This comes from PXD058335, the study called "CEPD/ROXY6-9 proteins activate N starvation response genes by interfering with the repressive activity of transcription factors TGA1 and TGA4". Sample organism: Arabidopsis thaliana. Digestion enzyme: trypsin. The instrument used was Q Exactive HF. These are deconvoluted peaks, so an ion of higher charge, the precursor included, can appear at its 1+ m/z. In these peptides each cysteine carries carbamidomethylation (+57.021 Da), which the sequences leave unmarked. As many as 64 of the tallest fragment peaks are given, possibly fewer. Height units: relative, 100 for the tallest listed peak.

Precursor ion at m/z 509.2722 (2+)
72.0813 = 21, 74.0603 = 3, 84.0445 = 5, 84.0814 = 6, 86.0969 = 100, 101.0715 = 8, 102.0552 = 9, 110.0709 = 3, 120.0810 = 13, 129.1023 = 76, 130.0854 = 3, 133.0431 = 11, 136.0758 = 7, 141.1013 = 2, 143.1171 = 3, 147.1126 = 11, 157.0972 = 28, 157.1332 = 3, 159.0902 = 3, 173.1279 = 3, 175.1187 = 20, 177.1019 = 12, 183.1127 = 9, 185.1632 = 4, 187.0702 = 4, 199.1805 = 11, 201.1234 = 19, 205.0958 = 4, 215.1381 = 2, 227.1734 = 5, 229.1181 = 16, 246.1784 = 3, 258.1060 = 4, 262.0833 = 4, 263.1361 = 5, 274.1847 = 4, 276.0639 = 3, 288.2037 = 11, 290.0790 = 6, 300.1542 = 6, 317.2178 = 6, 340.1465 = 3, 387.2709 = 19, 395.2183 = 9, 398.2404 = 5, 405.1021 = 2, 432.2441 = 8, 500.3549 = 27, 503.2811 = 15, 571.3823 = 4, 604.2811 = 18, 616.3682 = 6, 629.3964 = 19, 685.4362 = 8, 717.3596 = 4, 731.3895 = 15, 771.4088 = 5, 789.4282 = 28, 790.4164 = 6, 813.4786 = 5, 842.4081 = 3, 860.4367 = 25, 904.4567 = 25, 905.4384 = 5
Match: LDCELVIR (0.50) or LDCEIVIR (0.50)
Neutral mass: 1016.530 Da
What each peak is (top candidate): {"175.1187": "y1 +R", "288.2037": "y2 +I", "387.2709": "y3 +V", "500.3549": "y4 +L", "629.3964": "y5 +E", "789.4282": "y6 +C", "395.2183": "y6(2+)", "904.4567": "y7 +D", "229.1181": "b2 +LD", "201.1234": "a2", "262.0833": "int(CE-CO)", "276.0639": "int(DC)", "290.0790": "int(CE)", "72.0813": "imm(V)", "84.0445": "imm(E-H2O)", "86.0969": "imm(L/I)", "102.0552": "imm(E)", "133.0431": "imm(C(cam))"}